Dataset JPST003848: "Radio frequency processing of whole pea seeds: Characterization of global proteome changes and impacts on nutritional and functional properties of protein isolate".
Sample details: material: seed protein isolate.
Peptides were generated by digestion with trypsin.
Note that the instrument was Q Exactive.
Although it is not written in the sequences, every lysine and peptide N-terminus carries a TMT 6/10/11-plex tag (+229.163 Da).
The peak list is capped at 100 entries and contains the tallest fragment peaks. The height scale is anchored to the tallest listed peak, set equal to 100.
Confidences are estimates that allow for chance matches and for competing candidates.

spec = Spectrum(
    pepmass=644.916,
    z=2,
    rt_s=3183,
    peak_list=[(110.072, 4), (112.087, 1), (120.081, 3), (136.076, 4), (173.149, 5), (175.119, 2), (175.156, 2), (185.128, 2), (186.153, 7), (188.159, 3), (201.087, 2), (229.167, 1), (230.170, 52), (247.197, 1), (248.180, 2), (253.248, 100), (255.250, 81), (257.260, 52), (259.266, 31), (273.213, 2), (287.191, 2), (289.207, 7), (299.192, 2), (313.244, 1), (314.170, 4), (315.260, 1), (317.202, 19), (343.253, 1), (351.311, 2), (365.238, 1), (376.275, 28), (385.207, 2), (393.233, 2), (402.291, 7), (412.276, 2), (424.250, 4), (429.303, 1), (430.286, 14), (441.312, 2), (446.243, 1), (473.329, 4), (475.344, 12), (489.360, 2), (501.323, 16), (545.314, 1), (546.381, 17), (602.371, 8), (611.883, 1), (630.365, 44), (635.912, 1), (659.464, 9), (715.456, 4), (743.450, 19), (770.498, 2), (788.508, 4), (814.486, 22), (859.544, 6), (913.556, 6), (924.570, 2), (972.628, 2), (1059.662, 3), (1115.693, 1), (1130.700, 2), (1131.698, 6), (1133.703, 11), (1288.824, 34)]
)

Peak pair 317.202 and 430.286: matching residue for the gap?
Delta = 113.084; match: leucine or isoleucine (L/I) (residue mass 113.084).

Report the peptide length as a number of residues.
Its length is 8 residues.

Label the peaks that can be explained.
  376.275 y1 +K
  475.344 y2 +V
  546.381 y3 +A
  659.464 y4 +I
  788.508 y5 +E
  859.544 y6 +A
  972.628 y7 +L
  317.202 b1 +S
  430.286 b2 +L
  501.323 b3 +A
  630.365 b4 +E
  743.450 b5 +I
  814.486 b6 +A
  913.556 b7 +V
  770.498 y5-H2O
  412.276 b2-H2O
  289.207 a1
  402.291 a2
  473.329 a3
  602.371 a4
  715.456 a5
  635.912 prec-H2O++
  1288.824 prec
  314.170 int. LAE
  385.207 int. AEIA
  230.170 whole tag

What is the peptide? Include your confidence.
- SLAEIAVK, almost certain

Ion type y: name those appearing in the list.
y1, y2, y3, y4, y5, y6 and y7.

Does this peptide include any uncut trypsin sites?
No.